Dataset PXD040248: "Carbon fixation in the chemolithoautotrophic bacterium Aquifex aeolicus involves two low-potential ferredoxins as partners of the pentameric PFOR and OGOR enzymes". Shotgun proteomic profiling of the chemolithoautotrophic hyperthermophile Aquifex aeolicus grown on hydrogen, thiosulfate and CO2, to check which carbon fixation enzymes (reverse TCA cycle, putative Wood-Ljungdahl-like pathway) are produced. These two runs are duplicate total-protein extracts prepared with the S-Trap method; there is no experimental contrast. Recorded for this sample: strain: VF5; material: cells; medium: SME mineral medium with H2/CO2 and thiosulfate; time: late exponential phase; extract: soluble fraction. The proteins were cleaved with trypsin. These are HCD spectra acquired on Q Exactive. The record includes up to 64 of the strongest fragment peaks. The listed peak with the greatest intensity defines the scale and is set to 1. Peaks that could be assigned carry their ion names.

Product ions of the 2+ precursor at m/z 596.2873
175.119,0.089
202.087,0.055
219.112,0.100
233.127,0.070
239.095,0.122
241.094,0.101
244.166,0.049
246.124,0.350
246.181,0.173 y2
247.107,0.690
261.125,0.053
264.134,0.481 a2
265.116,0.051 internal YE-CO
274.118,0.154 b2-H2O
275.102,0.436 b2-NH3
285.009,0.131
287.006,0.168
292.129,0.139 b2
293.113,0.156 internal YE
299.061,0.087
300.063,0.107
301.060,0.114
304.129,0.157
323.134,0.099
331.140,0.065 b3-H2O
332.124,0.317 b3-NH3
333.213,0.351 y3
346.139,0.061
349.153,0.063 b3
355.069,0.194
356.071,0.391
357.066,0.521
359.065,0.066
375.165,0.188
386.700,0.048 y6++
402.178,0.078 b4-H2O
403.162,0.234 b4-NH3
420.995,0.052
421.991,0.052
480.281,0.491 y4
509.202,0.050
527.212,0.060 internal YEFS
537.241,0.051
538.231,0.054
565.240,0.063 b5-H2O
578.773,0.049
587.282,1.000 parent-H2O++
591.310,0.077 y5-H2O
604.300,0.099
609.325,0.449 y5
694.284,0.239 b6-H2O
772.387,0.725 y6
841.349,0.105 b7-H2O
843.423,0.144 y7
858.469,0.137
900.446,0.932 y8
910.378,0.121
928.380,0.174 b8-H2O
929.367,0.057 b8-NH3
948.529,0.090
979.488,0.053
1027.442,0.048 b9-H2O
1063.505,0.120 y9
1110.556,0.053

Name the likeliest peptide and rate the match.
QYGAYEFSVK 0.99

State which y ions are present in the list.
y2, y3, y4, y5, y6, y7, y8 and y9.

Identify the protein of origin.
Succinyl-diaminopimelate desuccinylase (dapE, O66823), residues 165 to 174.